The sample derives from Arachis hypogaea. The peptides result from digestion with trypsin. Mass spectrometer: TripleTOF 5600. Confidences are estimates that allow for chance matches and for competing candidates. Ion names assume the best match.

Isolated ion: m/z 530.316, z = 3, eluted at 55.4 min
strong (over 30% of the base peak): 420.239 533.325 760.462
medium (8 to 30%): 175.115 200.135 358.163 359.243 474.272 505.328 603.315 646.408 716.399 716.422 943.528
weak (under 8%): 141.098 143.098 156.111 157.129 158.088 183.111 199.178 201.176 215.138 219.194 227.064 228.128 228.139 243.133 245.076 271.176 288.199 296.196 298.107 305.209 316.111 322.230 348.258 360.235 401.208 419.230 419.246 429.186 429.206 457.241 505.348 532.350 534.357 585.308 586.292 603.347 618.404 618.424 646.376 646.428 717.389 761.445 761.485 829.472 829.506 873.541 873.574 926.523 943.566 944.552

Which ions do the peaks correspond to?
288.199 [y2 +IR] | 359.243 [y3 +A] | 474.272 [y4 +D] | 603.315 [y5 +E] | 716.399 [y6 +L] | 829.472 [y7 +I] | 943.528 [y8 +N] | 420.239 [b1 +(+304.21)-D] | 533.325 [b2 +L] | 646.408 [b3 +I] | 760.462 [b4 +N] | 873.541 [b5 +I] | 271.176 [y2-NH3] | 457.241 [y4-NH3] | 585.308 [y5-H2O] | 586.292 [y5-NH3] | 505.328 [a2] | 618.404 [a3] | 358.163 [internal LED]

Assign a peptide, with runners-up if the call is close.
  (+304.21)-DLINILEDAIR, probability 99%

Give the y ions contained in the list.
y2, y3, y4, y5, y6, y7 and y8.

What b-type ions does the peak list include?
b1, b2, b3, b4 and b5.